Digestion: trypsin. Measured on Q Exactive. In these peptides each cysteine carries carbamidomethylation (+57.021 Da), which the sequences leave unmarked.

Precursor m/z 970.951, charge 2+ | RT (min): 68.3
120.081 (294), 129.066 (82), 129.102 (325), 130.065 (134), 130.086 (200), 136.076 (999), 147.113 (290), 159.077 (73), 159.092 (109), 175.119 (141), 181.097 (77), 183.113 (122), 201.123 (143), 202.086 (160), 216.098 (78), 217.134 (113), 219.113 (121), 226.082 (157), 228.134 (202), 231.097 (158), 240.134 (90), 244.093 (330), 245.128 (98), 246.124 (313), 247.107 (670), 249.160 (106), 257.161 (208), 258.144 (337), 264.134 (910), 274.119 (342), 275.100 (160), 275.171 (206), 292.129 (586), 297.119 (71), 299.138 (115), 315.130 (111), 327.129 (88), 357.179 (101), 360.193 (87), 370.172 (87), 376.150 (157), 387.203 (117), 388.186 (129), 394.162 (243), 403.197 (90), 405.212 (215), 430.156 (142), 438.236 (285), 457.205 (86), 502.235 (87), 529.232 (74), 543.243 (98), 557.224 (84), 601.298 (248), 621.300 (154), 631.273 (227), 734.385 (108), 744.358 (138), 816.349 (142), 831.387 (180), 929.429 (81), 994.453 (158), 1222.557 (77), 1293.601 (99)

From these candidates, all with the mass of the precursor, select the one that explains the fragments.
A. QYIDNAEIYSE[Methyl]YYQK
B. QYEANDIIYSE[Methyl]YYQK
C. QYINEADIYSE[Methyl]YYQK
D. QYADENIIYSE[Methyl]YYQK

Select C (QYINEADIYSE[Methyl]YYQK). Matched b and y fragment ions: 9 for A, 8 for B, 11 for C and 8 for D.

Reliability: 0.90
Explained peaks: y1-H2O (129.102), y1-NH3 (130.086), Imm-Y (136.076), y1 (147.113), internal NE-CO (216.098), internal NE-H2O (226.082), internal IN (228.134), internal SE[Methyl] (231.097), internal NE (244.093), y2-H2O (257.161), y2-NH3 (258.144), a2 (264.134), b2-H2O (274.119), b2-NH3 (275.100), y2 (275.171), b2 (292.129), internal NEA-H2O (297.119), internal NEA (315.130), internal INE (357.179), internal YSE[Methyl]-H2O (376.150), b3-H2O (387.203), b3-NH3 (388.186), internal YSE[Methyl] (394.162), b3 (405.212), internal NEAD (430.156), y3 (438.236), b4-NH3 (502.235), internal YSE[Methyl]Y (557.224), y4 (601.298), b5-NH3 (631.273), y5 (744.358), b7-H2O (816.349), y6 (831.387), b8-H2O (929.429), y7 (994.453), y9 (1222.557), y10 (1293.601)